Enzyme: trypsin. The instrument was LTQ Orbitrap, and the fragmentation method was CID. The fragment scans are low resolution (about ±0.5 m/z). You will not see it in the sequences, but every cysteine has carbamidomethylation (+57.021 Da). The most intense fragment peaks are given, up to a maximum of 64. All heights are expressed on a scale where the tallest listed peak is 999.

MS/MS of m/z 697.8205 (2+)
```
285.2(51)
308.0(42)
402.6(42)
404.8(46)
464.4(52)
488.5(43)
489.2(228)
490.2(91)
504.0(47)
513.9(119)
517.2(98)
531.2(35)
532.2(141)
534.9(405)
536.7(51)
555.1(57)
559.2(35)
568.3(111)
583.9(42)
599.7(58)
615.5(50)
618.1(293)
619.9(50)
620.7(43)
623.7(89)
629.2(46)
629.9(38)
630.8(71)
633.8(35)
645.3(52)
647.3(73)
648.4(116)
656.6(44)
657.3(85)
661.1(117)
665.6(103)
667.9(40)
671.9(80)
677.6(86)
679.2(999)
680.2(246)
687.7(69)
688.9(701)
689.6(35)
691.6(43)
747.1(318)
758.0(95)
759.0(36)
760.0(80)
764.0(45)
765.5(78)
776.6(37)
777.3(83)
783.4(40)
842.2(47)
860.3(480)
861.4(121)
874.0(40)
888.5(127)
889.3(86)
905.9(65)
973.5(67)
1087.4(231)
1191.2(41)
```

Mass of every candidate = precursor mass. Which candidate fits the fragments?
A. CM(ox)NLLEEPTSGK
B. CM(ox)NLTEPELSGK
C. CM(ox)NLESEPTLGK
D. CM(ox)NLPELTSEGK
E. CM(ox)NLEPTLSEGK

Option: A; peptide: CM(ox)NLLEEPTSGK. Matches (b and y ions) = 12 for A, 10 for B, 7 for C, 8 for D and 7 for E.

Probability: 99%
Peak identities: 489.2 y5 | 618.1 y6 | 747.1 y7 | 860.3 y8 | 973.5 y9 | 1087.4 y10 | 308.0 b2 | 534.9 b4 | 648.4 b5 | 777.3 b6 | 1191.2 b10 | 842.2 y8-H2O | 517.2 b4-H2O | 688.9 precursor-H2O^2 | 490.2 y5 M+1 | 861.4 y8 M+1